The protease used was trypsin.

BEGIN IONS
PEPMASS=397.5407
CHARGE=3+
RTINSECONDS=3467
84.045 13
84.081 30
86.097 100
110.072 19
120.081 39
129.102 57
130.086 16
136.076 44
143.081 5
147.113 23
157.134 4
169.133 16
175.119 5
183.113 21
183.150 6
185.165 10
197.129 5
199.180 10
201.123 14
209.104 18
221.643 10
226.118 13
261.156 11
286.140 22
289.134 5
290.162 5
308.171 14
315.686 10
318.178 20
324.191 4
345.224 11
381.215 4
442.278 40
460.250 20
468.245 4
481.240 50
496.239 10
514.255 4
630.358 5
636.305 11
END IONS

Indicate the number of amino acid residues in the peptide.
It contains 11 residues.

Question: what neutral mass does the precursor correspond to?
Using (m/z − 1.00728) × 3, the mass is 1189.600 Da.

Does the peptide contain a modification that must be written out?
No modifications to list.

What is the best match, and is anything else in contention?
EVLGDPVYGNK
Probability correct: 99%

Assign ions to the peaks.
* 84.045 = imm. E-H2O
* 84.081 = imm. K-NH3
* 86.097 = imm. L/I
* 129.102 = y1-H2O
* 130.086 = y1-NH3
* 136.076 = imm. Y
* 147.113 = y1
* 169.133 = int(PV-CO)
* 197.129 = int(PV)
* 201.123 = a2
* 261.156 = y2
* 286.140 = int(LGD)
* 318.178 = y3
* 324.191 = b3-H2O
* 381.215 = b4-H2O
* 481.240 = y4
* 496.239 = b5-H2O
* 514.255 = b5

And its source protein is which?
Small ribosomal subunit protein uS7 (rpsG, P66609, Helicobacter pylori), residues 10 to 20.

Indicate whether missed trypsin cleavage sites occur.
No missed sites.